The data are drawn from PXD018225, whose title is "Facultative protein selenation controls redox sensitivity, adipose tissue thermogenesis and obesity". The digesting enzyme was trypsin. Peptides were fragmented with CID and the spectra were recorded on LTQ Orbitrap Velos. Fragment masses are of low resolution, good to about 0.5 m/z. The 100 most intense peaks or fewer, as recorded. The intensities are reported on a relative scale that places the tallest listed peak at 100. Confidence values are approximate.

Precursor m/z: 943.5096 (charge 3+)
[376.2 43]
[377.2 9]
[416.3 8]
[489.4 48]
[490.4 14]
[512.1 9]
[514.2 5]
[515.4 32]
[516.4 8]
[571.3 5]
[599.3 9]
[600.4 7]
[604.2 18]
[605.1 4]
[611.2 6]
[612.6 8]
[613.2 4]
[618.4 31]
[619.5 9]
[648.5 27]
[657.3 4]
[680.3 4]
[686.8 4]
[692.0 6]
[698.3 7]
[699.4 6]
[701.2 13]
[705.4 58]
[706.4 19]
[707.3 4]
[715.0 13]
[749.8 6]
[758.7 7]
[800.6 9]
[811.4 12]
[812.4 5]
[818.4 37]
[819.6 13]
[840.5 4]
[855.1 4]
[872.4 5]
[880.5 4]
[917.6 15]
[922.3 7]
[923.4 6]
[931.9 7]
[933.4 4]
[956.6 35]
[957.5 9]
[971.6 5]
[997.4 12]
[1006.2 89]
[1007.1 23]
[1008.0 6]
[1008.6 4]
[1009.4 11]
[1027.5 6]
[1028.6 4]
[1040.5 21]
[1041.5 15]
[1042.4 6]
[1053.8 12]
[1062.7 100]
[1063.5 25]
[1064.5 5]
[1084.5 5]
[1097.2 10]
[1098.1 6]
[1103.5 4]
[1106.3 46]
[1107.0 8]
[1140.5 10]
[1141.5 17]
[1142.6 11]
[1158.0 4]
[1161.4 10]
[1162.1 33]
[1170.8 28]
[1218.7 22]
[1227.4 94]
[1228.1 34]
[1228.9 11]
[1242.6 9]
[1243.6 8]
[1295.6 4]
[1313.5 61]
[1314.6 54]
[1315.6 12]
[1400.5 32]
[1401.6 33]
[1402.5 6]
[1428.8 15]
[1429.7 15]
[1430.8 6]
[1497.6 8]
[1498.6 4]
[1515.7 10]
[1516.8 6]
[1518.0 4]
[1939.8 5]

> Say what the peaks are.
376.2 = y1 +K[TMT6plex]; 489.4 = y2 +L; 618.4 = y3 +E; 705.4 = y4 +S; 818.4 = y5 +L; 917.6 = y6 +V; 1103.5 = y8 +DA; 1218.7 = y9 +D; 1428.8 = y11 +PL; 715.0 = y11^2; 1515.7 = y12 +S; 758.7 = y12^2; 1158.0 = y19^2; 416.3 = b2 +[TMT6plex]-GE; 515.4 = b3 +V; 840.5 = b5 +PC[Nethylmaleimide]; 1040.5 = b7 +TV; 1141.5 = b8 +T; 1242.6 = b9 +T; 1313.5 = b10 +A; 1400.5 = b11 +S; 701.2 = b11^2; 1497.6 = b12 +P; 956.6 = b16^2; 1006.2 = b17^2 +V; 1062.7 = b18^2 +L; 1106.3 = b19^2 +S; 1170.8 = b20^2 +E; 1227.4 = b21^2 +L; 971.6 = y7-17; 1295.6 = b10-18; 1097.2 = b19-18^2; 377.2 = y1 M+1; 490.4 = y2 M+1; 516.4 = b3 M+1; 619.5 = y3 M+1; 706.4 = y4 M+1; 819.6 = y5 M+1; 1041.5 = b7 M+1; 1142.6 = b8 M+1; 1243.6 = b9 M+1; 1314.6 = b10 M+1; 1401.6 = b11 M+1; 1429.7 = y11 M+1; 1498.6 = b12 M+1; 1516.8 = y12 M+1

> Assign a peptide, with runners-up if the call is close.
[TMT6plex]-GEVPC[Nethylmaleimide]TVTTASPLDDAVLSELK[TMT6plex] (almost certain)

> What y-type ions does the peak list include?
y1, y2, y3, y4, y5, y6, y8, y9, y11, y12 and y19.

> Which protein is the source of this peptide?
ATP synthase peripheral stalk subunit OSCP, mitochondrial (Atp5po, Q9DB20), residues 137 to 158.